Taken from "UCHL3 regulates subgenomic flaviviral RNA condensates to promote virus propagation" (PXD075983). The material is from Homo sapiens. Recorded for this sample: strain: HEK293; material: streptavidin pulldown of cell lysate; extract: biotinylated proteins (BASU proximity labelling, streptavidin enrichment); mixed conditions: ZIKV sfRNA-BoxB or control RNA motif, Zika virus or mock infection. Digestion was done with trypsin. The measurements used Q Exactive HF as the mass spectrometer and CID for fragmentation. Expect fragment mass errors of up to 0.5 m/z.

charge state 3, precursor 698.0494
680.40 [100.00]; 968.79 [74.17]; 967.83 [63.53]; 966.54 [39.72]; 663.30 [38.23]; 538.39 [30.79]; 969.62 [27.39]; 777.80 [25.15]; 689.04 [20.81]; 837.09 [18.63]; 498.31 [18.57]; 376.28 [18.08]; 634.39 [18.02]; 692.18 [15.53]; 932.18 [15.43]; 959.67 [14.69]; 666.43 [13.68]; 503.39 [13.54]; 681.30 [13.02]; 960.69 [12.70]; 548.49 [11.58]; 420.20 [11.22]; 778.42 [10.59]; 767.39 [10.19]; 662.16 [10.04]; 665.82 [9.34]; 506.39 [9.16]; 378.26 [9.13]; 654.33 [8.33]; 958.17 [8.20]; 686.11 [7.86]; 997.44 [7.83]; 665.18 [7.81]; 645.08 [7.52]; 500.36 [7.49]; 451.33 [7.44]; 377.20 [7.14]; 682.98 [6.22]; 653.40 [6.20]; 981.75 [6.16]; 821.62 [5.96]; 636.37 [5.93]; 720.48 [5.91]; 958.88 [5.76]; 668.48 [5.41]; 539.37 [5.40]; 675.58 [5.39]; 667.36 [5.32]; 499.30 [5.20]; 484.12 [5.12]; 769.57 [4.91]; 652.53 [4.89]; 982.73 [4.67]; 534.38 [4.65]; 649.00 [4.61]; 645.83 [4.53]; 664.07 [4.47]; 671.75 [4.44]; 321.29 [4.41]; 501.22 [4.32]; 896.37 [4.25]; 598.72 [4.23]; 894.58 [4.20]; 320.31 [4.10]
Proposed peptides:
1) (tmtpro)-DK(tmtpro)NETENDSK(tmtpro): 99%
PTMs: a TMTpro tag on the N-terminus, a TMTpro tag on K2 and a TMTpro tag on K10
Formula: C69[13C]21H149N17[15N]6O32
Calculated mass: 2091.1266 Da
Mass error: -0.1 ppm
Bond coverage: 8 of 9
Source protein: Nucleosome-remodeling factor subunit BPTF (BPTF, Q12830)
Residues: 579-588
Species: Homo sapiens
Precursor neutral mass: 2091.126 Da
Stretches of unproven order: K2-N3
Identified fragments: y1 +K(tmtpro) (451.33), y2 +S (538.39), y3 +D (653.40), y4 +N (767.39), y5 +E (896.37), y6 +T (997.44), y9 2+ +K(tmtpro)NE (837.09), b1 +(tmtpro)-D (420.20), b3 +K(tmtpro)N (966.54), b4 2+ +E (548.49), b6 2+ +TE (663.30), b7 2+ +N (720.48), b8 2+ +D (777.80), b9 2+ +S (821.62), y3-NH3 (636.37), b6-H2O 2+ (654.33), p-H2O 3+ (692.18), y2 isotope (539.37)